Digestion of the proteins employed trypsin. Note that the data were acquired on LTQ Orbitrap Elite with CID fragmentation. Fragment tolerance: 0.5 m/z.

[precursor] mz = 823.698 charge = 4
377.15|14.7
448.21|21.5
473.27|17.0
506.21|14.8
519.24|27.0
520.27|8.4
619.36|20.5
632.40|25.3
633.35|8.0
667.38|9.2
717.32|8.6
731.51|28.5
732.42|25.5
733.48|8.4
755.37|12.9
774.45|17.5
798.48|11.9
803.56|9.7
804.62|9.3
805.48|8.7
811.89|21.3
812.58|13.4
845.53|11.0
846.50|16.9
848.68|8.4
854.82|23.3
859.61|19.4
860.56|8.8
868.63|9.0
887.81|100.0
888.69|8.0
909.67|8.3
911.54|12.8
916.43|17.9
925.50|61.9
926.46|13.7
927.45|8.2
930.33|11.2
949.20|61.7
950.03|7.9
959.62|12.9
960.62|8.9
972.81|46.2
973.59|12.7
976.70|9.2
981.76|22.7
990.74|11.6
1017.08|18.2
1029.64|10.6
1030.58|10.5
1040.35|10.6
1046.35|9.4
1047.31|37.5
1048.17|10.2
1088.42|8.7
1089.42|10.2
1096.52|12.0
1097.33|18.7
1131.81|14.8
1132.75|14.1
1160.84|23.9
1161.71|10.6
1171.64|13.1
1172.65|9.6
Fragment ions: 377.15 y3, 448.21 y4, 519.24 y5, 632.40 y6, 731.51 y7, 859.61 y8, 1029.64 y10, 990.74 b20²⁺, 1047.31 b21²⁺, 1096.52 b22²⁺, 1160.84 b24²⁺, 887.81 b27³⁺, 925.50 b28³⁺, 949.20 b29³⁺, 972.81 y9 or b30³⁺, 520.27 y5 iso1, 633.35 y6 iso1, 860.56 y8 iso1
Possible peptides:
#1 IGAENSGHVILLDKTTTGDGIVAGLQVLAAMAR (90%)
Bonds covered: 11 of 32
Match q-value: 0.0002
Observed mass: 3290.763 Da
Order not fixed by the main ion series: I1-G20, M31-R33